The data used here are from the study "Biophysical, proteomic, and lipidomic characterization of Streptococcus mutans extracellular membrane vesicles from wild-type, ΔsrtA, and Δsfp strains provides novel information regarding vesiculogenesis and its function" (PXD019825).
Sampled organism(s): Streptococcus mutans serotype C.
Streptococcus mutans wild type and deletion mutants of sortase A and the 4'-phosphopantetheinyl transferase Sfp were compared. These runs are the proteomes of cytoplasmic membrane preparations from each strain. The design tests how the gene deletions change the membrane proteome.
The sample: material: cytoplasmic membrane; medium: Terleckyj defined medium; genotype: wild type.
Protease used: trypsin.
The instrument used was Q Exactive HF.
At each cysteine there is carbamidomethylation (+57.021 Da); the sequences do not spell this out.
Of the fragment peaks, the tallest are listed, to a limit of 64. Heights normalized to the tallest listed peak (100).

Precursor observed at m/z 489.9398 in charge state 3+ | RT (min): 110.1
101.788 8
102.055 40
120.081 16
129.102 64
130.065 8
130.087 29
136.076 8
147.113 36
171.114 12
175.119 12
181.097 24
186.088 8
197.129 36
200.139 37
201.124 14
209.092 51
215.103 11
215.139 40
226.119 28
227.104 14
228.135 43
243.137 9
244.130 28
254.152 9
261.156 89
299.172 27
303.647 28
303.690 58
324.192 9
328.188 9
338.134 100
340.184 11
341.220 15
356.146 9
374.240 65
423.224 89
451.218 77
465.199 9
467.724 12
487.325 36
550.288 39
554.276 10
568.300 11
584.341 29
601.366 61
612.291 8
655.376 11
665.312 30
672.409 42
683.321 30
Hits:
1. EPEIVDLANLLNK (99%)
PTMs: none; Precursor mass error: -0.3 ppm; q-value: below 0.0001; Protein's organism: Streptococcus mutans; Measured neutral mass: 1466.798 Da; Order not fixed by the main ion series: E1-P2, I4-V5
What each peak is:
338.134,b3-H2O
261.156,y2
451.218,b4-H2O
374.240,y3
129.102,y1-H2O
601.366,y5
209.092,b2-H2O
228.135,internal NL
672.409,y6
102.055,a1
215.139,internal EI-CO
550.288,b5-H2O
200.139,internal NL-CO
487.325,y4
147.113,y1
665.312,b6-H2O
683.321,b6
584.341,y5-NH3
130.087,y1-NH3
244.130,y2-NH3
299.172,internal LAN
341.220,internal NLL
227.104,b2
655.376,y6-NH3
215.103,internal VD
568.300,b5
356.146,b3
243.137,internal EI
328.188,internal IVD
186.088,internal AN